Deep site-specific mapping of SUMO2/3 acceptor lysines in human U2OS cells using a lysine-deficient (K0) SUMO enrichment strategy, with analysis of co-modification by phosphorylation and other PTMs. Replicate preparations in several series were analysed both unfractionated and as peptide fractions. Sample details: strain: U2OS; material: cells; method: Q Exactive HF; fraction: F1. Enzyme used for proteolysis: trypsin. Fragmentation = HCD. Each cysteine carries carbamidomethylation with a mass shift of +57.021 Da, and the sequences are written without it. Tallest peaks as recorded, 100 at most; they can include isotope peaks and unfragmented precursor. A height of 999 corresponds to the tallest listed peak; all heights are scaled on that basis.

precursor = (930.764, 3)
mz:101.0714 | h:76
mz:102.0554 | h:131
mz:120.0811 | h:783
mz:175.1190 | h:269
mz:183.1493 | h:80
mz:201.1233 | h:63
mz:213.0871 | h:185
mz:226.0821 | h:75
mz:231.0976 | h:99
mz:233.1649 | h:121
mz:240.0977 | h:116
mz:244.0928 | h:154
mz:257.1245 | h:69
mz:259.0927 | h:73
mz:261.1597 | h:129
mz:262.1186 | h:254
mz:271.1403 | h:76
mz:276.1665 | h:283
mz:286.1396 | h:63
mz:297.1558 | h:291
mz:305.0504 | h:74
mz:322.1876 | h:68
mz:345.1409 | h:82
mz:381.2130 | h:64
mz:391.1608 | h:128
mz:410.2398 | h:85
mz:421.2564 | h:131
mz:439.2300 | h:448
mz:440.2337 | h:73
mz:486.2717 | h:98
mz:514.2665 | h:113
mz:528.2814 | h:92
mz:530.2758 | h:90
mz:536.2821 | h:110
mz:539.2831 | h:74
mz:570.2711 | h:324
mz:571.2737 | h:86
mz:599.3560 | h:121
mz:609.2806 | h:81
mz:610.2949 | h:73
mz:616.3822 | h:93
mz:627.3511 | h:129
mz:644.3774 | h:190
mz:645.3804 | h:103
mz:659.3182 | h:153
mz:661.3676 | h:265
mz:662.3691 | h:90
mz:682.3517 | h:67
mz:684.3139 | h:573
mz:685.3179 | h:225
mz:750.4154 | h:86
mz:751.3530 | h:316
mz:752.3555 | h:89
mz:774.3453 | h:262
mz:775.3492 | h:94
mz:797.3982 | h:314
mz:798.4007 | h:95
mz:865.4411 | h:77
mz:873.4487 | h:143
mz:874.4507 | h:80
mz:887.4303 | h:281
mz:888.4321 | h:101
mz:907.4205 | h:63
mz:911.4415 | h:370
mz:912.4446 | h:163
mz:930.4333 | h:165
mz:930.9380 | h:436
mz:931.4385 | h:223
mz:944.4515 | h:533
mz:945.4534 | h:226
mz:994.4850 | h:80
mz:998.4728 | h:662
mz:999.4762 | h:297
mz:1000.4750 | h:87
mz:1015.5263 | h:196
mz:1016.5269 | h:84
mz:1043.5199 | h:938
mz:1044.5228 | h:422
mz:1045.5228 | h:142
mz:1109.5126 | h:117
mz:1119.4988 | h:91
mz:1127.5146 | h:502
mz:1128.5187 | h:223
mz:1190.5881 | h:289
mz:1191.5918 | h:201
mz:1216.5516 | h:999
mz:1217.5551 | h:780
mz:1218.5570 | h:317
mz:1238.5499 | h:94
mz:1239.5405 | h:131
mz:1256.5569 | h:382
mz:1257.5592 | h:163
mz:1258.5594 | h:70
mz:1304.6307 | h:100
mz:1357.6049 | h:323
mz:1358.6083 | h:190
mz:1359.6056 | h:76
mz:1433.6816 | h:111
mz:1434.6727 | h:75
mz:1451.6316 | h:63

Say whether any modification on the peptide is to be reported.
Nope.

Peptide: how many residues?
The peptide is 23 residues long.

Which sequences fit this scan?
MRELEDLGVFNETEESNLNMYTR
Match confidence: very strong, 99%

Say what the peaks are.
1043.5199	b9
120.0811	F immonium
998.4728	y8
684.3139	y5
944.4515	b8
1127.5146	y9
439.2300	y3
1044.5228	b9 iso1
1256.5569	y10
911.4415	y7
570.2711	y4
1357.6049	y11
797.3982	y6
999.4762	y8 iso1
1190.5881	b10
276.1665	y2
887.4303	b7
175.1190	y1
774.3453	b6
262.1186	FN internal
945.4534	b8 iso1
685.3179	y5 iso1
1128.5187	y9 iso1
1191.5918	b10 iso1
1015.5263	a9
1358.6083	y11 iso1
213.0871	ET-H2O internal
1257.5592	y10 iso1
912.4446	y7 iso1
244.0928	NE internal
659.3182	b5
1045.5228	b9 iso2
102.0554	E immonium
1239.5405	y10-NH3
391.1608	FNE internal
1109.5126	y9-H2O
1433.6816	b12
888.4321	b7 iso1
1304.6307	b11
231.0976	ET internal
798.4007	y6 iso1
775.3492	b6 iso1
1238.5499	y10-H2O
528.2814	RELE internal
530.2758	b4
1000.4750	y8 iso2
571.2737	y4 iso1
1016.5269	a9 iso1
345.1409	NET internal
1359.6056	y11 iso2
226.0821	NE-H2O internal
1434.6727	b12 iso1
440.2337	y3 iso1
259.0927	EE internal
1258.5594	y10 iso2
286.1396	DLG internal

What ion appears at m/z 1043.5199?
Assignment for m/z 1043.5199: b9, i.e. the first 9 residues (MRELEDLGV), charge 1+.